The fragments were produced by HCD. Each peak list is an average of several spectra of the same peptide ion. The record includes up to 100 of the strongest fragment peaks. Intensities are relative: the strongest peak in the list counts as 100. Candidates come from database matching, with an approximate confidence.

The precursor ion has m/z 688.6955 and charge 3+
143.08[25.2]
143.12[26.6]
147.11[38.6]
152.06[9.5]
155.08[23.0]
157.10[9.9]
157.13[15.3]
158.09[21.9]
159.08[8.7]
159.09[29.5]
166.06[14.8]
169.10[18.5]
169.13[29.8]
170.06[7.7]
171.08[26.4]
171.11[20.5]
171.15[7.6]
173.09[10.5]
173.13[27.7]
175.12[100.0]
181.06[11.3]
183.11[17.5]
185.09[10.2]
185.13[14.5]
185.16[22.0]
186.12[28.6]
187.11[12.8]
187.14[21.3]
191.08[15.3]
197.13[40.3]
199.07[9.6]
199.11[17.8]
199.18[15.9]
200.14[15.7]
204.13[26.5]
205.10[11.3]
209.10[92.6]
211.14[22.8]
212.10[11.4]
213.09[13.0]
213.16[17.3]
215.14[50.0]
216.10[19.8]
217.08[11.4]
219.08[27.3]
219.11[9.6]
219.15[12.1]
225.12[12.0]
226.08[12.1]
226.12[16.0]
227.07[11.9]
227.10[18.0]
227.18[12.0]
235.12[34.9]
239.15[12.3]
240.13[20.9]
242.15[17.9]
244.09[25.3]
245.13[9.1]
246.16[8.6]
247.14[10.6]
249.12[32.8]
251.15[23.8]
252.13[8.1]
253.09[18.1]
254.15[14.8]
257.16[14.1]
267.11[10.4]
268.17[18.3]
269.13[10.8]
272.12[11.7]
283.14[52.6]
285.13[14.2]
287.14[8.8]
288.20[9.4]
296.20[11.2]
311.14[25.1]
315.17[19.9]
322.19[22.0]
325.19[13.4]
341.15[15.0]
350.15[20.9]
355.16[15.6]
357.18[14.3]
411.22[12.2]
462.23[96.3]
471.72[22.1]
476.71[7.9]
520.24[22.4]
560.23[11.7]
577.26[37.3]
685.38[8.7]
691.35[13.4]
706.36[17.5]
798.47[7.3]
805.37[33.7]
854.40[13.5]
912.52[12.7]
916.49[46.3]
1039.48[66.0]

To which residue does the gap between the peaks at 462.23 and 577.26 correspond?
The two peaks differ by 115.03; this matches asparagine (N) with deamidation, residue mass 115.03.

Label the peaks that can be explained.
175.12: y1 +R | 462.23: y4 +GTE | 577.26: y5 +N(+0.98) | 805.37: y7 +DI | 471.72: y8(2+) +H | 1039.48: y9 +P | 520.24: y9(2+) | 257.16: b2 +KQ | 685.38: b6 | 798.47: b7 +L | 912.52: b8 +N | 158.09: y1-NH3 | 287.14: y2-NH3 | 560.23: y5-NH3 | 239.15: b2-H2O | 240.13: b2-NH3 | 355.16: b3-NH3 | 315.17: internal SLN | 325.19: internal NIP | 350.15: internal PHD | 357.18: internal QDI

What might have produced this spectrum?
KQDILSLNIPHDIN(+0.98)GTER (prob. 99%)